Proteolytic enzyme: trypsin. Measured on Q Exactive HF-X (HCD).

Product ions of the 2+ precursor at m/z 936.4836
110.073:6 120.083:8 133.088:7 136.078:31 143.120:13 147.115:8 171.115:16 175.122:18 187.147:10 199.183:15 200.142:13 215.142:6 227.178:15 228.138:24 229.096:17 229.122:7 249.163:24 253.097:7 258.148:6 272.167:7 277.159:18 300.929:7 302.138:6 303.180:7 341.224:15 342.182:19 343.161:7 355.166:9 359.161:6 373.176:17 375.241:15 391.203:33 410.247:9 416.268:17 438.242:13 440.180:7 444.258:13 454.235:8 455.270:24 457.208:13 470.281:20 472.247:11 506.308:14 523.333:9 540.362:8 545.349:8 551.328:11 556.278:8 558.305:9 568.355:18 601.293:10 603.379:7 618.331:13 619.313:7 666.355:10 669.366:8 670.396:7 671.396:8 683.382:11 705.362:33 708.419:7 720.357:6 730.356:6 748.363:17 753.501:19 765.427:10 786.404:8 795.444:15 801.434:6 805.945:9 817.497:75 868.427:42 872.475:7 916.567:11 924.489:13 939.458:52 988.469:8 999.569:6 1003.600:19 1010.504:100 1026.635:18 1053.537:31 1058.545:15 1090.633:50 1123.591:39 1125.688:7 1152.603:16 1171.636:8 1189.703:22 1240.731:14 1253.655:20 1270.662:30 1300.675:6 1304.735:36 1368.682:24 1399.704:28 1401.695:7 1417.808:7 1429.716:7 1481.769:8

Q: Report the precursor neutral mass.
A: With 1.00728 as the proton mass, (m/z − 1.00728) × 2 = 1870.953 Da.

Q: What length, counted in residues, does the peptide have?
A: The peptide is 16 residues long.

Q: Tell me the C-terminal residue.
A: Arginine, symbol R.

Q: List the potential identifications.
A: YLNLDTVEESYGISLR [0.99]

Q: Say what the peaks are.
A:
391.203: b(3)
1053.537: y(9)
136.078: Imm-Y
1368.682: y(12)
249.163: a(2)
1253.655: y(11)
175.122: y(1)
277.159: b(2)
1152.603: y(10)
795.444: y(7)
375.241: y(3)
924.489: y(8)
618.331: y(11)-H2O++
1481.769: y(13)
454.235: y(8)-NH3++
545.349: y(5)
619.313: b(5)
708.419: y(6)
Probably co-isolated: GLSDVEFIAAYSSDLQR (2+, m/z 935.96): b(2) 171.115, b(3) 258.148, y(2) 303.180, b(4) 373.176, y(3) 416.268, b(5) 472.247, b(6) 601.293, y(6) 705.362, b(7) 748.363, y(7) 868.427, y(9) 1010.504, y(10) 1123.591, y(11) 1270.662, y(12) 1399.704